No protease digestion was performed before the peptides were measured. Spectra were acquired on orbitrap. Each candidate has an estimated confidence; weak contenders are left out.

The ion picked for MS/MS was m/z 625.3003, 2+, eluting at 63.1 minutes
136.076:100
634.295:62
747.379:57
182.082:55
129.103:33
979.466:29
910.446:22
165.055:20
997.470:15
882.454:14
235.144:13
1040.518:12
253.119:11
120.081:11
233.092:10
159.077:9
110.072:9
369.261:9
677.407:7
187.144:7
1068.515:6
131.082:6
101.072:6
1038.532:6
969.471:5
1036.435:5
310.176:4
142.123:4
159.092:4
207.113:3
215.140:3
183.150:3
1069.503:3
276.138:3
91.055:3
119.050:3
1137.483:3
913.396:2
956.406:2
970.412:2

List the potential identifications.
RAAGYDLYSAY
P(correct): 99%

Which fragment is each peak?
131.082 = internal SA-CO, 136.076 = Y immonium, 159.077 = internal SA, 182.082 = y1, 253.119 = y2, 634.295 = b6, 747.379 = b7, 882.454 = a8, 910.446 = b8, 979.466 = b9-H2O, 997.470 = b9, 1040.518 = a10, 1068.515 = b10

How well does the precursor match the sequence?
The m/z should be 625.2960 in theory, so the error is +6.8 ppm.

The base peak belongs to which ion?
Ion: Y immonium. m/z: 136.076. Corresponds to the immonium ion of tyrosine.

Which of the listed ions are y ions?
y1 and y2.